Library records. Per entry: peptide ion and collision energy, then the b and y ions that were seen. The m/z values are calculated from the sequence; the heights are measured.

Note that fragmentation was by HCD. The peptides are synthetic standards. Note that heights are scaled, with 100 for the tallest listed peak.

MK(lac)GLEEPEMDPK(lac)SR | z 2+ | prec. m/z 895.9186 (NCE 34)
175.12 : 8% [y1]
262.15 : 3% [y2]
332.16 : 20% [b2]
389.19 : 35% [b3]
462.27 : 1% [y3]
502.27 : 4% [b4]
516.24 : 2% [y8++]
559.32 : 100% [y4]
631.31 : 2% [b5]
674.35 : 4% [y5]
760.35 : 1% [b6]
805.39 : 8% [y6]
934.43 : 3% [y7]
1031.48 : 70% [y8]
1160.53 : 19% [y9]
1289.57 : 18% [y10]
1402.65 : 4% [y11]
1459.67 : 27% [y12]

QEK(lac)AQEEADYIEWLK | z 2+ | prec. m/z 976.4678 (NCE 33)
147.11 : 54% [y1]
258.11 : 61% [b2]
260.20 : 52% [y2]
446.28 : 100% [y3]
458.22 : 82% [b3]
529.26 : 22% [b4]
575.32 : 92% [y4]
657.32 : 8% [b5]
688.40 : 28% [y5]
851.47 : 53% [y6]
966.49 : 40% [y7]
1037.53 : 51% [y8]
1101.47 : 8% [b9]
1166.57 : 48% [y9]
1295.62 : 57% [y10]
1423.67 : 34% [y11]
1494.71 : 62% [y12]
1694.83 : 12% [y13]

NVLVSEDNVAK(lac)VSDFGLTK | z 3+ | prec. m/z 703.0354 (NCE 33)
147.11 : 20% [y1]
214.12 : 72% [b2]
248.16 : 22% [y2]
327.20 : 62% [b3]
361.24 : 9% [y3]
418.27 : 18% [y4]
426.27 : 21% [b4]
565.33 : 41% [y5]
569.31 : 4% [y10++]
642.35 : 5% [b6]
680.36 : 18% [y6]
757.37 : 15% [b7]
767.39 : 100% [y7]
845.42 : 8% [b15++]
866.46 : 81% [y8]
871.42 : 13% [b8]
970.48 : 19% [b9]
1041.52 : 6% [b10]
1066.58 : 56% [y9]
1137.61 : 64% [y10]
1236.68 : 4% [y11]
1681.83 : 4% [y15]

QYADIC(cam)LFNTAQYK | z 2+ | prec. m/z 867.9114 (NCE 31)
147.11 : 63% [y1]
292.13 : 60% [b2]
310.18 : 51% [y2]
363.17 : 54% [b3]
438.23 : 45% [y3]
478.19 : 22% [b4]
509.27 : 44% [y4]
572.78 : 10% [y9++]
591.28 : 18% [b5]
610.32 : 34% [y5]
629.32 : 3% [y10++]
686.83 : 2% [y11++]
724.36 : 69% [y6]
751.31 : 6% [b6]
864.39 : 8% [b7]
871.43 : 82% [y7]
984.51 : 46% [y8]
1011.46 : 1% [b8]
1125.50 : 1% [b9]
1144.55 : 100% [y9]
1226.55 : 2% [b10]
1257.63 : 17% [y10]
1372.66 : 37% [y11]
1443.69 : 28% [y12]
1606.76 : 1% [y13]

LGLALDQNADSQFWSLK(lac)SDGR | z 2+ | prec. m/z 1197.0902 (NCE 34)
171.11 : 19% [b2]
175.12 : 46% [y1]
232.14 : 77% [y2]
284.20 : 46% [b3]
347.17 : 17% [y3]
355.23 : 49% [b4]
434.20 : 57% [y4]
468.32 : 12% [b5]
634.32 : 63% [y5]
747.40 : 51% [y6]
834.43 : 100% [y7]
1020.51 : 65% [y8]
1167.58 : 61% [y9]
1295.64 : 27% [y10]
1382.67 : 50% [y11]
1497.70 : 48% [y12]
1568.73 : 38% [y13]
1682.78 : 23% [y14]
1925.86 : 23% [y16]

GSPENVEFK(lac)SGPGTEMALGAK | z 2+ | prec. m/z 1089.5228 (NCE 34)
147.11 : 47% [y1]
388.26 : 38% [y4]
590.33 : 33% [y6]
974.50 : 52% [y10]
1031.52 : 66% [y11]
1118.55 : 100% [y12]
1318.67 : 48% [y13]
1465.74 : 38% [y14]
1594.78 : 26% [y15]

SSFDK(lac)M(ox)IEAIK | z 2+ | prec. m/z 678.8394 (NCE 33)
147.11 : 100% [y1]
175.07 : 30% [b2]
260.20 : 38% [y2]
331.23 : 50% [y3]
437.17 : 7% [b4]
460.28 : 57% [y4]
573.36 : 28% [y5]
637.28 : 8% [b5]
720.40 : 25% [y6]
920.51 : 11% [y7]
1035.54 : 18% [y8]

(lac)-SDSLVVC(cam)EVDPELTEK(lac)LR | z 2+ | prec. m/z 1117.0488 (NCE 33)
175.12 : 27% [y1]
288.20 : 12% [y2]
617.36 : 7% [y4]
718.41 : 12% [y5]
1057.59 : 100% [y8]
1172.62 : 41% [y9]
1271.68 : 18% [y10]
1400.73 : 12% [y11]
1560.76 : 28% [y12]

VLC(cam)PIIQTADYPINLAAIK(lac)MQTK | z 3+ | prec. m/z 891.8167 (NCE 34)
147.11 : 47% [y1]
213.16 : 39% [b2]
248.16 : 20% [y2]
376.22 : 24% [y3]
507.26 : 45% [y4]
707.38 : 80% [y5]
820.46 : 68% [y6]
891.50 : 100% [y7]
962.53 : 86% [y8]
1075.62 : 31% [y9]
1189.66 : 72% [y10]
1274.64 : 23% [b11]
1399.80 : 30% [y12]
1598.82 : 20% [b14]

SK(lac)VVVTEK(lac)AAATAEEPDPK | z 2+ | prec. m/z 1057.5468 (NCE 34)
147.11 : 4% [y1]
244.17 : 62% [y2]
288.16 : 97% [b2]
387.22 : 100% [b3]
456.25 : 33% [y4]
486.29 : 30% [b4]
585.29 : 8% [y5]
585.36 : 6% [b5]
686.41 : 2% [b6]
714.33 : 7% [y6]
785.37 : 10% [y7]
815.45 : 2% [b7]
886.42 : 14% [y8]
957.45 : 15% [y9]
1015.57 : 2% [b8]
1028.49 : 21% [y10]
1099.53 : 21% [y11]
1299.64 : 9% [y12]
1428.69 : 10% [y13]
1529.73 : 20% [y14]
1628.80 : 9% [y15]
1727.87 : 4% [y16]

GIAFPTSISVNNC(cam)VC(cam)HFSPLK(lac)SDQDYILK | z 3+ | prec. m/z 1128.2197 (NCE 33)
147.11 : 20% [y1]
171.11 : 79% [b2]
242.15 : 100% [b3]
260.20 : 17% [y2]
373.28 : 4% [y3]
389.22 : 3% [b4]
536.34 : 19% [y4]
651.37 : 5% [y5]
696.37 : 4% [y11++]
779.43 : 13% [y6]
894.46 : 7% [y7]
981.49 : 17% [y8]
1181.60 : 5% [y9]
1205.56 : 4% [y19++]
1391.74 : 19% [y11]
1478.77 : 18% [y12]
1497.72 : 5% [y25++]
1625.84 : 9% [y13]
1762.90 : 4% [y14]

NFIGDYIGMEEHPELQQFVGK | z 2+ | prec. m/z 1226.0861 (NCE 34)
147.11 : 29% [y1]
204.13 : 41% [y2]
262.12 : 100% [b2]
303.20 : 40% [y3]
375.20 : 59% [b3]
450.27 : 17% [y4]
1010.48 : 18% [y17++]
1045.57 : 84% [y9]
1182.63 : 22% [y10]
1628.77 : 34% [y14]